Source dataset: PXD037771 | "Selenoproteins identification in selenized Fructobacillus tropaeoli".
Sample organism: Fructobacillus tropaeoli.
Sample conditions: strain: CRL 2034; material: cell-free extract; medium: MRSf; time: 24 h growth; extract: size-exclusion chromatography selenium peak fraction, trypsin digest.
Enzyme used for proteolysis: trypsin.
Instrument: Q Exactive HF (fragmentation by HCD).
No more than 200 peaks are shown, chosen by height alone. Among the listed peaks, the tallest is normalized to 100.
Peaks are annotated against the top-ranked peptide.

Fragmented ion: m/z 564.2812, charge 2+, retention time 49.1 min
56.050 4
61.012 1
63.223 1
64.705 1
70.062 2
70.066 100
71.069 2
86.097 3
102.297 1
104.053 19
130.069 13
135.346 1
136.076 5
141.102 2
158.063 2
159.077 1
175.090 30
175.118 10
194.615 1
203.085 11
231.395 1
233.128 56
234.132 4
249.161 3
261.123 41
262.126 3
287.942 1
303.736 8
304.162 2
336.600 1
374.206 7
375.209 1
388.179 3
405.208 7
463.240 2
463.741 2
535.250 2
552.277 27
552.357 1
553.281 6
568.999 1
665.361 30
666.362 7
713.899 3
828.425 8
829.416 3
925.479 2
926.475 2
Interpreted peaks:
175.12 → y1 +R
304.16 → y2 +E
405.21 → y3 +T
552.28 → y4 +F
665.36 → y5 +I
828.43 → y6 +Y
925.48 → y7 +P
463.24 → y7(2+)
203.09 → b2 +MA
388.18 → y3-17
535.25 → y4-17
175.09 → a2
233.13 → int(PY-28)
261.12 → int(PY)
374.21 → int(PYI)
70.07 → Imm-P
86.10 → Imm-L/I
104.05 → Imm-M
136.08 → Imm-Y
71.07 → Imm-P iso1
234.13 → int(PY-28) iso1
262.13 → int(PY) iso1
375.21 → int(PYI) iso1
463.74 → y7(2+) iso1
553.28 → y4 iso1
666.36 → y5 iso1
926.48 → y7 iso1
Putative IDs:
1. MAPYIFTER, near certain
Modifications: none; Theoretical neutral mass: 1126.5481 Da; Error: -0.2 ppm; Cleavages seen: 7 of 8; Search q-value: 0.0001; Protein: Small ribosomal subunit protein uS2 (rpsB, A0A3F3H1K1); Residues: 27-35; Protein's organism: Fructobacillus tropaeoli; Measured neutral mass: 1126.548 Da; Residues whose order the peaks leave open: M1-A2